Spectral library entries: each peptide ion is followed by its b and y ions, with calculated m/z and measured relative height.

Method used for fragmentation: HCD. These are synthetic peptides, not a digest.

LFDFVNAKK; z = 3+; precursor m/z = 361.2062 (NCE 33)
147.113: 39% [y1]; 261.160: 12% [b2]; 275.208: 56% [y2]; 346.245: 46% [y3]; 353.716: 7% [y6^2]
376.187: 34% [b3]; 411.229: 2% [y7^2]; 460.288: 100% [y4]; 559.356: 93% [y5]; 706.425: 49% [y6]
821.452: 39% [y7]

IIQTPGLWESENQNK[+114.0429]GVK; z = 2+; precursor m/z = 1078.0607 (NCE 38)
147.113: 23% [y1]; 227.175: 83% [b2]; 303.203: 49% [y3]; 355.234: 79% [b3]; 456.282: 18% [b4]
545.341: 67% [y4]; 659.383: 66% [y5]; 787.442: 26% [y6]; 850.424: 14% [y14^2]; 901.485: 68% [y7]
1030.528: 29% [y8]; 1117.560: 100% [y9]; 1246.602: 61% [y10]; 1432.682: 54% [y11]; 1699.840: 21% [y14]

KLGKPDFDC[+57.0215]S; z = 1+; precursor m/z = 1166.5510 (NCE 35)
242.186: 10% [b2]; 266.081: 14% [y2]; 299.208: 17% [b3]; 381.107: 5% [y3]; 427.303: 55% [b4]
524.355: 4% [b5]; 528.176: 8% [y4]; 639.382: 21% [b6]; 643.203: 2% [y5]; 740.256: 100% [y6]
786.451: 12% [b7]; 868.351: 12% [y7]; 901.478: 20% [b8]; 925.372: 21% [y8]; 1038.456: 7% [y9]
1061.508: 5% [b9]

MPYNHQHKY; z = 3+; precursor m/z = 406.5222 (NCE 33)
182.081: 48% [y1]; 310.176: 100% [y2]; 413.701: 65% [y6^2]; 447.235: 72% [y3]; 495.233: 84% [y7^2]
543.759: 89% [y8^2]; 575.294: 26% [y4]; 712.353: 51% [y5]; 826.395: 70% [y6]; 989.459: 33% [y7]

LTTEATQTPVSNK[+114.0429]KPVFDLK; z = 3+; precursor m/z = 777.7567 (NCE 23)
215.139: 31% [b2]; 260.197: 14% [y2]; 445.229: 7% [b4]; 516.266: 9% [b5]; 645.364: 6% [y10^2]
718.413: 6% [y6]; 743.425: 31% [y12^2]; 793.949: 33% [y13^2]; 857.978: 20% [y14^2]; 908.502: 73% [y15^2]
944.020: 70% [y16^2]; 1008.542: 39% [y17^2]; 1036.537: 13% [b18^2]; 1059.066: 100% [y18^2]; 1109.589: 18% [y19^2]

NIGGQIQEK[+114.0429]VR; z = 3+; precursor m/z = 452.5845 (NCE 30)
175.119: 19% [y1]; 228.134: 20% [b2]; 274.187: 18% [y2]; 285.156: 2% [b3]; 387.217: 2% [y5^2]
443.759: 6% [y6^2]; 470.236: 8% [b5]; 507.788: 11% [y7^2]; 516.325: 30% [y3]; 536.299: 6% [y8^2]
564.810: 12% [y9^2]; 583.320: 3% [b6]; 621.352: 4% [y10^2]; 645.368: 80% [y4]; 773.426: 100% [y5]
886.510: 40% [y6]

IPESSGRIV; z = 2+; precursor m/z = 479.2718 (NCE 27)
118.086: 2% [y1]; 211.144: 4% [b2]; 340.187: 2% [b3]; 364.190: 1% [b7^2]; 422.730: 100% [y8^2]
444.293: 2% [y4]; 531.325: 3% [y5]; 618.357: 16% [y6]; 747.400: 16% [y7]; 844.452: 15% [y8]

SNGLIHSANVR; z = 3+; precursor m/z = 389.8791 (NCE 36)
175.119: 24% [y1]; 202.082: 9% [b2]; 259.104: 2% [b3]; 274.187: 5% [y2]; 342.183: 38% [y6^2]
372.188: 4% [b4]; 388.230: 8% [y3]; 398.725: 4% [y7^2]; 459.267: 23% [y4]; 546.299: 100% [y5]
683.358: 54% [y6]; 796.442: 9% [y7]

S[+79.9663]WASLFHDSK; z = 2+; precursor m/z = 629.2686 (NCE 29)
147.113: 13% [y1]; 234.145: 50% [y2]; 349.172: 17% [y3]; 354.085: 17% [b2]; 417.211: 3% [y7^2]
425.122: 15% [b3]; 452.730: 10% [y8^2]; 486.231: 24% [y4]; 545.769: 24% [y9^2]; 633.299: 37% [y5]
746.383: 24% [y6]; 833.415: 100% [y7]; 904.452: 73% [y8]; 1024.392: 5% [b8]; 1090.532: 13% [y9]

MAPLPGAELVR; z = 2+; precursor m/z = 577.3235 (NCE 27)
203.085: 8% [b2]; 300.138: 12% [b3]; 371.216: 54% [y7^2]; 413.222: 5% [b4]; 427.758: 3% [y8^2]
476.285: 30% [y9^2]; 511.803: 5% [y10^2]; 644.373: 4% [y6]; 741.425: 100% [y7]; 854.509: 4% [y8]
951.562: 19% [y9]; 1022.599: 2% [y10]

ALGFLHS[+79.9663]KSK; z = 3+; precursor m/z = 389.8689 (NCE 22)
147.113: 9% [y1]; 185.128: 13% [b2]; 234.145: 2% [y2]; 242.150: 1% [b3]; 333.652: 2% [y5^2]
389.218: 8% [b4]; 463.728: 3% [y7^2]; 492.239: 100% [y8^2]; 529.238: 2% [y4]; 548.781: 22% [y9^2]
666.297: 3% [y5]; 779.381: 2% [y6]

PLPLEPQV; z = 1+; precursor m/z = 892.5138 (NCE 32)
211.144: 43% [b2]; 246.145: 9% [y2]; 308.197: 11% [b3]; 343.198: 100% [y3]; 421.281: 10% [b4]
472.240: 6% [y4]; 550.324: 30% [b5]; 647.376: 2% [b6]; 682.377: 33% [y6]; 775.435: 2% [b7]
795.461: 3% [y7]

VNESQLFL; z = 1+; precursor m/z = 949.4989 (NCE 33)
214.119: 97% [b2]; 279.170: 21% [y2]; 343.161: 100% [b3]; 430.193: 37% [b4]; 558.252: 40% [b5]
671.336: 53% [b6]